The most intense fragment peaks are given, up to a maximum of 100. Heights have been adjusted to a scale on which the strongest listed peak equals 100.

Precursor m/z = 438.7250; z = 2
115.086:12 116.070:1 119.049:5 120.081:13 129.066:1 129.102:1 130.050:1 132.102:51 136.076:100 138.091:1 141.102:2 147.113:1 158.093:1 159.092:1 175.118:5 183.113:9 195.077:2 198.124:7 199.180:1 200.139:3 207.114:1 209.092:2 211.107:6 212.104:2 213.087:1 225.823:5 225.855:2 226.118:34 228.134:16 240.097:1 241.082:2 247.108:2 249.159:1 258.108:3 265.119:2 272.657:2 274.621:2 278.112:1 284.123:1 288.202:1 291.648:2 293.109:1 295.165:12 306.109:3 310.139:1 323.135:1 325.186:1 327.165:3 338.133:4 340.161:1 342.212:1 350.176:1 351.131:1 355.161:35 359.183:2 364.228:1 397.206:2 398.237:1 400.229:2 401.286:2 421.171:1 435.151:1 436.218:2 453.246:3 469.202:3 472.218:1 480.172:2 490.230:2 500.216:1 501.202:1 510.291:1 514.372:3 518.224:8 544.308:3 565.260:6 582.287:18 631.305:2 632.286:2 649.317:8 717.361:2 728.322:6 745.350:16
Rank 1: LNPQEYL
Reliability: 95%
PTMs: none
Elemental formula: C40H61N9O13
Calculated monoisotopic mass: 875.4389 Da
Precursor mass error: -3.9 ppm
Intensity explained: 73%
Bonds covered: 5 of 6
Observed mass: 875.435 Da
Order not fixed by the main ion series: L1-N2
Labelled peaks: y1 (132.102), y2 (295.165), y5 (649.317), b2 (228.134), b3 (325.186), b4 (453.246), b5 (582.287), b6 (745.350), y5-H2O (631.305), y5-NH3 (632.286), b2-NH3 (211.107), b4-NH3 (436.218), b5-NH3 (565.260), b6-NH3 (728.322), a2 (200.139), int. PQ-CO (198.124), int. NP (212.104), int. PQ (226.118), int. QE-H2O (240.097), int. QE (258.108), int. NPQ (340.161), int. PQE (355.161), int. QEY (421.171), int. NPQE (469.202), int. PQEY (518.224), Imm-Y (136.076)

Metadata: The sample was prepared from Homo sapiens. Experimental condition: strain: Expi293F; material: purified recombinant PBAF complex bound to acetylated nucleosome; treatment: DSS cross-linking with ADP-BeF3. Cleaved with trypsin. Instrument used: Q Exactive. Fragmentation used: HCD.